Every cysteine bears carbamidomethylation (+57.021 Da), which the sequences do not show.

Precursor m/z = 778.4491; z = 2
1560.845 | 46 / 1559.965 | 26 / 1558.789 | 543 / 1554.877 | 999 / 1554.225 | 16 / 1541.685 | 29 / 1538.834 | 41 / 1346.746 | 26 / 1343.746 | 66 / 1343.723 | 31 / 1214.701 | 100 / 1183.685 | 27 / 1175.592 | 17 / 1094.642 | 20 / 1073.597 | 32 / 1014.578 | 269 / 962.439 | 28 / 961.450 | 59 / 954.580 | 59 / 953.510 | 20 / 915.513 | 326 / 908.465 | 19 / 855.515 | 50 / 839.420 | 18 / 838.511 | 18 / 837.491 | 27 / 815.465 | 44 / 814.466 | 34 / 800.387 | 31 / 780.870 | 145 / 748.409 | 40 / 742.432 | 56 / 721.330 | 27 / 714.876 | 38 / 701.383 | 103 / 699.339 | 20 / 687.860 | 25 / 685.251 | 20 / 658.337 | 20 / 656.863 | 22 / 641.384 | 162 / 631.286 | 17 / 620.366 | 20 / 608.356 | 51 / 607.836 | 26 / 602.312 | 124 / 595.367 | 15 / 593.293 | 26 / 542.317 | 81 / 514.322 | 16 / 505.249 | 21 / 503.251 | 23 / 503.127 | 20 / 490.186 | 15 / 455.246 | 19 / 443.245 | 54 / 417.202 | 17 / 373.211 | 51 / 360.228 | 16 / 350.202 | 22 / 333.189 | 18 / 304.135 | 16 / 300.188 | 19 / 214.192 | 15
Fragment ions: 915.513 y9, 1014.578 y10, 641.384 b5, 602.312 y6, 701.383 y7, 1214.701 y11, 542.317 b4, 1343.746 y12, 954.580 b8, 742.432 b6, 443.245 LEK(+72.02) internal, 373.211 y3, 855.515 b7, 814.466 y8, 1183.685 b11, 1094.642 b10-H2O, 300.188 LVS internal, 514.322 a4
Candidate: VLEK(+72.02)VTLVSAAPEK
Conf.: favoured

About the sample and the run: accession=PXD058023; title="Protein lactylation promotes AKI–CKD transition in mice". The analysed material came from Mus musculus. Conditions of this sample: material: kidney. The protease here was trypsin. Spectrometer: timsTOF Pro. These are deconvoluted peaks, so an ion of higher charge, the precursor included, can appear at its 1+ m/z.